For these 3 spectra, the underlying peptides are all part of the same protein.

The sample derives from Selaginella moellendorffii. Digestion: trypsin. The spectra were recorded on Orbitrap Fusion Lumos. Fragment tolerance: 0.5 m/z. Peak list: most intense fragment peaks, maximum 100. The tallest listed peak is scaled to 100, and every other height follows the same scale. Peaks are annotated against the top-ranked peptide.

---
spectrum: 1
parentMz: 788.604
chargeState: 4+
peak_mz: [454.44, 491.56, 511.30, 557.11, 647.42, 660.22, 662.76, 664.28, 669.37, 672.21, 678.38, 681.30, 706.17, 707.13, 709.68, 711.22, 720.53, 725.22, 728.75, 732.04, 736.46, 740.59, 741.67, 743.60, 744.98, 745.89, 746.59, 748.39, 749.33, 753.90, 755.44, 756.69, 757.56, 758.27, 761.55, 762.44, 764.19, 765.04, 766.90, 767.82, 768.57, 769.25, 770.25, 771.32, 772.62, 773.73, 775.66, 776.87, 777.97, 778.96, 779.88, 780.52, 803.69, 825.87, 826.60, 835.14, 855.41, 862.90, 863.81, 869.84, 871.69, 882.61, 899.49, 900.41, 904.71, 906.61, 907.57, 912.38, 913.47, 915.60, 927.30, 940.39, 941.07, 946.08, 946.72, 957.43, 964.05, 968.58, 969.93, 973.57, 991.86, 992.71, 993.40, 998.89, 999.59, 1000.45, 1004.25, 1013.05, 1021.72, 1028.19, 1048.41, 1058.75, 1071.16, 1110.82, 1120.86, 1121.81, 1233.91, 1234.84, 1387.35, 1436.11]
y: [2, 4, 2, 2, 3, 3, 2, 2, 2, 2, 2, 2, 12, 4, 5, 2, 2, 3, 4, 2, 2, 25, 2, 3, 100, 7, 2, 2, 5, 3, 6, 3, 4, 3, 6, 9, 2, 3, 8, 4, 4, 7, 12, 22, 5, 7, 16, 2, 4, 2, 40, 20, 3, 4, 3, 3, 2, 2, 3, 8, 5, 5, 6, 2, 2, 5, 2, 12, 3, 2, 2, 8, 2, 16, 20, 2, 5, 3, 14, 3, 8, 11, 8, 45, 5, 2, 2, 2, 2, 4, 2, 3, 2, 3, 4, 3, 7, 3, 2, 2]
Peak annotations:
706.17: y13^2
770.25: y14^2
771.32: b8-18
912.38: y24^3
946.08: y25^3
969.93: y26^3
998.89: y27^3
Match: ASSATEEIHENGEEEQSNVEVPHEVSEGK
Conf.: very likely, 95%

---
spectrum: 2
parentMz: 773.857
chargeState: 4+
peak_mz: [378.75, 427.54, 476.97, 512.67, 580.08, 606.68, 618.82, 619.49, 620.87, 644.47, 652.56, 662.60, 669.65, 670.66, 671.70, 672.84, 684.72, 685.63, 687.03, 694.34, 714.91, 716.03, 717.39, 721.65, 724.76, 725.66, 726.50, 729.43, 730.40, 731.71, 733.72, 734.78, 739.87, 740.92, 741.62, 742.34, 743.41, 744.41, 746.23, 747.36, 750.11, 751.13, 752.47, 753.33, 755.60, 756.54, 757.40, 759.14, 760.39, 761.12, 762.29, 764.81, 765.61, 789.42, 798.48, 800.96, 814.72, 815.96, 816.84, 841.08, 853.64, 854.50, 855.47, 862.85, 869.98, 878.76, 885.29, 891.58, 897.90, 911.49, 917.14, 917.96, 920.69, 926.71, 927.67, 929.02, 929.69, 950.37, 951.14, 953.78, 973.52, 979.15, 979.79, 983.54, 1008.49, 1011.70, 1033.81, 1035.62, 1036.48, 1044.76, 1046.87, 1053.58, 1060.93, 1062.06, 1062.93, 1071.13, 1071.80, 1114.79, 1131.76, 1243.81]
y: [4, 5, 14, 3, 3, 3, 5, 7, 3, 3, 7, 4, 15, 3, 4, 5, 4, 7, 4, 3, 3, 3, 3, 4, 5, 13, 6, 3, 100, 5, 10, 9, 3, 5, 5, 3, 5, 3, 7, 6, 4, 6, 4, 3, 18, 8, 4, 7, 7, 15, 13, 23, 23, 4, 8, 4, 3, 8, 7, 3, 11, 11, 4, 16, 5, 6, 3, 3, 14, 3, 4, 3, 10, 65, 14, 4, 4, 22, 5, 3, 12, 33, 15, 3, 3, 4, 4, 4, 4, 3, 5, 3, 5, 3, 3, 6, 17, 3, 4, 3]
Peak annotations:
476.97: y8^2
669.65: y12^2
761.12: b8
853.64: y7 or y15-18^2
926.71: y16^2
979.15: y26^3
Match: ASSASEDIHENVEEEQTNVAVPHEVSER
Conf.: near certain, 99%

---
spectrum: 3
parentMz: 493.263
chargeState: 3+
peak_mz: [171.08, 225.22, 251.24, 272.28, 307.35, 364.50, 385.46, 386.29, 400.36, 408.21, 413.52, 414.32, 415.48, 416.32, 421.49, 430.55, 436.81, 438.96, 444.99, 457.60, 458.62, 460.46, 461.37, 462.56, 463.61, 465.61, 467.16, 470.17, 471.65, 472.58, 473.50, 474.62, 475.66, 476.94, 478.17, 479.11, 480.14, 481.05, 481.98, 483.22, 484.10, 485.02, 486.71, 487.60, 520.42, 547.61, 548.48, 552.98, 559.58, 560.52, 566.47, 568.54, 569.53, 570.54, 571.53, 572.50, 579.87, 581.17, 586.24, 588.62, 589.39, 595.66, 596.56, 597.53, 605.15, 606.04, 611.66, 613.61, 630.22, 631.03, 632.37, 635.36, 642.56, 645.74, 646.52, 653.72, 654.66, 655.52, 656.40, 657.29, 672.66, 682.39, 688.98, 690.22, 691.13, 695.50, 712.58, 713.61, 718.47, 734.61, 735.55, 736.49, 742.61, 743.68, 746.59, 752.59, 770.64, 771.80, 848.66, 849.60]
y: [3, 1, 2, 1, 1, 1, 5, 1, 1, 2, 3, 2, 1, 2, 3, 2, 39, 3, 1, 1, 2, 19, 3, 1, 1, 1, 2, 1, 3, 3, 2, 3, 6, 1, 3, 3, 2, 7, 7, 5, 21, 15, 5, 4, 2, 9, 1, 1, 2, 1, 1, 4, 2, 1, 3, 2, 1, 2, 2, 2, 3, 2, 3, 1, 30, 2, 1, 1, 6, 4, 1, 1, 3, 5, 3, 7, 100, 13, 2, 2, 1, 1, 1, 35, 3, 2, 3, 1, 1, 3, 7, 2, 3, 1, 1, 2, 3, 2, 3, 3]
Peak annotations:
171.08: b2
436.81: y11^3
460.46: y12^3
547.61: y9^2
605.15: y10^2
654.66: y11^2
690.22: y12^2
Match: VAVDDHVENVKPR
Conf.: near certain, 99%

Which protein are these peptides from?
Uncharacterized protein (SELMODRAFT_446268, D8SPZ7).